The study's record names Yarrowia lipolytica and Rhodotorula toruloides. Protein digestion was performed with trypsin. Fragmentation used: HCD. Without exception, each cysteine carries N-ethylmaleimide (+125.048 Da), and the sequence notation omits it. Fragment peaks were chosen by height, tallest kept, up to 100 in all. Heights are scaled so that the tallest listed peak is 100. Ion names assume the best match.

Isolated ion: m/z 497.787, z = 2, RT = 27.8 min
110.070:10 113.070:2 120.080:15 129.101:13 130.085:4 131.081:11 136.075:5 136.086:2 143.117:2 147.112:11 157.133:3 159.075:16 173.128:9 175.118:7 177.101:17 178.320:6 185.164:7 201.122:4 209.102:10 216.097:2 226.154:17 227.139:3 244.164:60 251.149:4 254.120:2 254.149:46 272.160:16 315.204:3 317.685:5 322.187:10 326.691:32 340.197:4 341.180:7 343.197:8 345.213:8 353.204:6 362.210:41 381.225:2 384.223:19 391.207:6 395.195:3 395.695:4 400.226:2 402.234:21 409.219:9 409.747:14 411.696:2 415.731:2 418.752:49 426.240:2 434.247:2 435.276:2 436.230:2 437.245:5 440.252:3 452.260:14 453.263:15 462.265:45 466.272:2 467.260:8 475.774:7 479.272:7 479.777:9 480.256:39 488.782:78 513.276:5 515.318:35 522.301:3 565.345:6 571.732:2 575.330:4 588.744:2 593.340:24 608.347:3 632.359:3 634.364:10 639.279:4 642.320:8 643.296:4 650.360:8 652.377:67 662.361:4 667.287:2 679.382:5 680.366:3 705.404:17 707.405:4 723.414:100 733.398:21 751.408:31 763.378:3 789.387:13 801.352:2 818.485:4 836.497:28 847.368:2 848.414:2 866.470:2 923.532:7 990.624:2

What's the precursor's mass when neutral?
Take the m/z, subtract 1.00728, multiply what remains by 2, and you get 993.559 Da.

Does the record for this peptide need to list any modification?
None to report.

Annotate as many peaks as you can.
{"147.112": "y(1) +K", "244.164": "y(2) +P", "345.213": "y(3) +T", "402.234": "y(4) +G", "515.318": "y(5) +L", "652.377": "y(6) +H", "326.691": "y(6)^2+", "723.414": "y(7) +A", "362.210": "y(7)^2+", "836.497": "y(8) +I", "418.752": "y(8)^2+", "923.532": "y(9) +S", "462.265": "y(9)^2+", "159.075": "b(2) +AS", "272.160": "b(3) +I", "343.197": "b(4) +A", "480.256": "b(5) +H", "593.340": "b(6) +L", "650.360": "b(7) +G", "751.408": "b(8) +T", "129.101": "y(1)-18", "130.085": "y(1)-17", "226.154": "y(2)-18", "227.139": "y(2)-17", "384.223": "y(4)-18", "634.364": "y(6)-18", "317.685": "y(6)-18^2+", "705.404": "y(7)-18", "353.204": "y(7)-18^2+", "818.485": "y(8)-18", "409.747": "y(8)-18^2+", "453.263": "y(9)-18^2+", "254.149": "b(3)-18", "575.330": "b(6)-18", "733.398": "b(8)-18", "415.731": "b(9)-18^2+", "131.081": "a(2)", "315.204": "a(4)", "452.260": "a(5)", "565.345": "a(6)", "488.782": "parent-18^2+", "173.128": "SI-28 internal", "201.122": "SI internal", "209.102": "AH internal", "251.149": "HL internal", "322.187": "IAH internal", "409.219": "SIAH internal", "110.070": "imm(H)"}

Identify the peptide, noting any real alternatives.
ASIAHLGTPK
Probability: 99%

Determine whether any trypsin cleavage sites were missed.
None were missed.

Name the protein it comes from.
Voltage gated chloride channel domain-containing protein (FGENESH: predicted gene_8.508, A0A0K3CJH0, Rhodotorula toruloides), residues 73 to 82.